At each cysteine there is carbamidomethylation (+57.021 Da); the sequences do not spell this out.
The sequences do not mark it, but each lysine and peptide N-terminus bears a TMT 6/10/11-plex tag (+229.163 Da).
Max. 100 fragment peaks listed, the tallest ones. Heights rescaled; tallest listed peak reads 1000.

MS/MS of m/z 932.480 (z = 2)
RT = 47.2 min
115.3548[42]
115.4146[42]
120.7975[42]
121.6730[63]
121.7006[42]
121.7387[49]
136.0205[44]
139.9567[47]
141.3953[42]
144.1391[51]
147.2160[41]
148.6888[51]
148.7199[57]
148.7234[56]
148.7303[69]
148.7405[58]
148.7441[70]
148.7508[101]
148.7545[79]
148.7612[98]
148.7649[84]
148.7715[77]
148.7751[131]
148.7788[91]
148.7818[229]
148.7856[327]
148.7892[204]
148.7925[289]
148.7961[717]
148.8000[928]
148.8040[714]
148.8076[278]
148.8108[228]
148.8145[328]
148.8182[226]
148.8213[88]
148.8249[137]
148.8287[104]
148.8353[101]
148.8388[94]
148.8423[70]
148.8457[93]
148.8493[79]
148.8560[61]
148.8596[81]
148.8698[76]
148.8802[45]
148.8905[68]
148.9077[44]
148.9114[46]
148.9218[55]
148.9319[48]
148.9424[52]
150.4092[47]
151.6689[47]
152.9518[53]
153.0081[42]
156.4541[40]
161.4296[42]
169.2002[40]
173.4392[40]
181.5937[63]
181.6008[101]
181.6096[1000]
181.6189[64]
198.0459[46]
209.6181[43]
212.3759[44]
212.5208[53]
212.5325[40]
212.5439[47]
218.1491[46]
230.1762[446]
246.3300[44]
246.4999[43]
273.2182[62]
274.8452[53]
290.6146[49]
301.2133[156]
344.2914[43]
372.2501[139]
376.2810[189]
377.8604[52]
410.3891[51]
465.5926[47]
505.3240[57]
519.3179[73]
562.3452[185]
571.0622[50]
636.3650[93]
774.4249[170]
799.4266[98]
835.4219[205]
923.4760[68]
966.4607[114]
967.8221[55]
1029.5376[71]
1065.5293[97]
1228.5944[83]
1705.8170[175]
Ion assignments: 376.2810 = y1; 505.3240 = y2; 636.3650 = y3; 799.4266 = y4; 1029.5376 = y6; 301.2133 = b1; 372.2501 = b2; 519.3179 = b3; 835.4219 = b6; 966.4607 = b7; 1065.5293 = b8; 1228.5944 = b9; 273.2182 = a1; 923.4760 = p-H2O^2
Ranking:
1. AAFSNDMVYMEK - probable
Modifications: only the fixed ones; Molecular formula: C77[13C]8H132N16[15N]2O24S2; Monoisotopic mass: 1862.9312 Da; Intensity explained: 12%; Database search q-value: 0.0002; Organism: Escherichia coli; Measured neutral mass: 1862.945 Da; Residues whose order the peaks leave open: S4-D6

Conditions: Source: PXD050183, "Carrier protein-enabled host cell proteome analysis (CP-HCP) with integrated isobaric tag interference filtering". Sample species: Escherichia coli. Sample conditions: strain: DH5-alpha; material: cell lysate digest; medium: LB broth. Digestion protease: trypsin. Peptides were fragmented with HCD and the spectra were recorded on Orbitrap Fusion.